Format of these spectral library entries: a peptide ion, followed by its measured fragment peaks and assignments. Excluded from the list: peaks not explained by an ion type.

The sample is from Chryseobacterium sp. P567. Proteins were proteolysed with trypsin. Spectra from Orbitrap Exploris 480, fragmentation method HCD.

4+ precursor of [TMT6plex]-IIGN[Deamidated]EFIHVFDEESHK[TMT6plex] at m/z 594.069
110.071	100	H immonium
120.081	48	F immonium
197.104	2	internal-SH-CO
209.140	19	internal-HV-CO
217.082	2	internal-ES
219.149	4	internal-VF-CO
223.156	1	internal-IH-CO
225.098	4	internal-SH
230.170	23	tag ion
237.135	15	internal-HV
245.077	3	internal-N[Deamidated]E
247.145	1	internal-VF
251.151	4	internal-IH
257.171	25	y2^2+
263.103	2	internal-FD
291.682	2	y3-H2O^2+
300.687	16	y3^2+
315.260	4	a1
343.255	11	b1
350.219	2	internal-IHV
356.203	4	y4-H2O^2+
362.173	2	internal-VFD
365.208	3	y4^2+
374.118	2	internal-DEE
376.276	49	y1
384.204	1	internal-HVF
392.145	2	internal-N[Deamidated]EF
398.218	3	internal-FIH
420.725	7	y5-H2O^2+
429.730	7	y5^2+
452.897	11	y9^3+
456.340	7	b2
487.243	6	y6^2+
499.230	4	internal-HVFD
513.331	19	y2
551.772	3	y7-H2O^2+
560.778	23	y7^2+
577.825	20	b8^2+
582.357	3	y3-H2O
600.365	19	y3
601.305	2	y8-H2O^2+
610.312	21	y8^2+
627.357	6	b9^2+
628.388	28	b4
669.836	2	y9-H2O^2+
678.841	14	y9^2+
700.894	2	b10^2+
735.384	2	y10^2+
757.430	42	b5
822.927	4	b12^2+
840.443	1	y5-H2O
858.449	4	y5
876.502	8	a6
887.449	2	b13^2+
887.952	2	b13^2+ isotope
904.498	34	b6
921.964	1	b14-H2O^2+
930.959	2	b14^2+
959.464	1	y14^2+
973.480	6	y6
989.586	6	a7
1017.582	27	b7
1120.549	13	y7
1219.617	2	y8
Assignment confidence: 98%

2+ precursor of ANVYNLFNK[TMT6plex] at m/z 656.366
120.081	14	F immonium
136.076	30	Y immonium
158.092	7	a2
169.061	15	b2-NH3
186.087	100	b2
186.124	5	internal-NV-CO
200.139	5	internal-NL-CO
214.119	4	internal-NV
228.134	4	internal-NL
230.170	65	tag ion
235.144	7	internal-VY-CO
257.161	4	a3
263.139	5	internal-VY
268.129	3	b3-NH3
278.113	16	internal-YN
285.156	31	b3
375.202	2	internal-NLF
376.275	37	y1
377.182	10	internal-NVY
391.198	4	internal-YNL
473.291	8	y2-NH3
490.318	56	y2
545.237	5	b5-NH3
620.362	4	y3-NH3
637.386	85	y3
658.317	2	b6-NH3
675.345	5	b6
750.471	32	y4
847.488	8	y5-NH3
864.512	36	y5
1010.545	7	y6-NH3
1027.575	20	y6
Assignment confidence: 99%